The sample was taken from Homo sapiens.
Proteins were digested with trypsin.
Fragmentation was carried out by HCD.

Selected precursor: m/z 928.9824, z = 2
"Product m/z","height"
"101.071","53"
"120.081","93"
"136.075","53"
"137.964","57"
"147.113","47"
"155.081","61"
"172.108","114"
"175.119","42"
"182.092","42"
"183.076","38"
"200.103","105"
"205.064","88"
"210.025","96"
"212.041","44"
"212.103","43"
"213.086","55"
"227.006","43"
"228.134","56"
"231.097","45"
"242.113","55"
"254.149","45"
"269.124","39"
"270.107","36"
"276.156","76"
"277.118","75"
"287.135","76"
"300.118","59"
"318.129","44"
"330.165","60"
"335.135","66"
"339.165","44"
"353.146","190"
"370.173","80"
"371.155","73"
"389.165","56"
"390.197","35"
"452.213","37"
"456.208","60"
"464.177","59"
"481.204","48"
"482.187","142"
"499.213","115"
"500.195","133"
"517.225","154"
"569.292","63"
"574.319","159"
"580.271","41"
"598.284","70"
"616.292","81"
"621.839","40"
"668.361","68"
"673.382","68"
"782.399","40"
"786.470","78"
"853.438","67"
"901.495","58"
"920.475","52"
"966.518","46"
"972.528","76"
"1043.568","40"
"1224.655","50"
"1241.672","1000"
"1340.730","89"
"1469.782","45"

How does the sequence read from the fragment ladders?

Precursor at m/z 928.9824 and 2+, hence neutral mass 1855.950 Da.

Start at 19.018 (water plus a proton) and follow the y series from the C-terminus:
y1 147.113: +128.095 = K
y2 276.156: +129.043 = E
y ion 574.319: +298.163 = residues not identified by this step
y ion 673.382: +99.063 = V
y ion 786.470: +113.088 = L/I
y ion 901.495: +115.025 = D
y ion 972.528: +71.033 = A
y ion 1043.568: +71.040 = A
y ion 1241.672: +198.104 = possibly P + T (order not shown)
y ion 1340.730: +99.058 = V
y ion 1469.782: +129.052 = E
What is left from the last y ion to MH+: 387.18 = residues not identified by this step

b-ion series, N-terminus onward, starting at 1.007 (a proton):
b2 200.103: +199.096 = possibly A + Q (order not shown)
b3 287.135: +87.032 = S
b5 517.225: +230.090 = possibly E + T, or M + V (order not shown)
b6 616.292: +99.067 = V

b 287.135 plus y 1469.782 differs from the neutral mass plus two protons by 101.05 = T

The steps fix [gap 199.096]STEV[gap 198.104]AADLV[gap 298.163]EK, where a mass stands for residues that they leave open. Each L may be isoleucine.

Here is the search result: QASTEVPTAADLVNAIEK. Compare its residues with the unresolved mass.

199.096 Da is QA, whose residues add up to 199.096.
198.104 Da is PT, whose residues add up to 198.100.
298.163 Da is NAI, whose residues add up to 298.164.
Its calculated mass is 1855.953 Da, and the precursor gives 1855.950.

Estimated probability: 99%
What each peak is: 147.113 = y(1) +K, 276.156 = y(2) +E, 574.319 = y(5) +NAI, 673.382 = y(6) +V, 786.470 = y(7) +L, 901.495 = y(8) +D, 972.528 = y(9) +A, 1043.568 = y(10) +A, 1241.672 = y(12) +PT, 1340.730 = y(13) +V, 1469.782 = y(14) +E, 200.103 = b(2) +QA, 287.135 = b(3) +S, 517.225 = b(5) +TE, 616.292 = b(6) +V, 1224.655 = y(12)-NH3, 182.092 = b(2)-H2O, 183.076 = b(2)-NH3, 269.124 = b(3)-H2O, 270.107 = b(3)-NH3, 370.173 = b(4)-H2O, 371.155 = b(4)-NH3, 499.213 = b(5)-H2O, 500.195 = b(5)-NH3, 598.284 = b(6)-H2O, 101.071 = a(1), 172.108 = a(2), 920.475 = prec-NH3^2, 213.086 = int. TE-H2O, 231.097 = int. TE, 300.118 = int. STE-H2O, 318.129 = int. STE, 330.165 = int. TEV, 389.165 = int. ASTE, 456.208 = int. PTAAD, 569.292 = int. PTAADL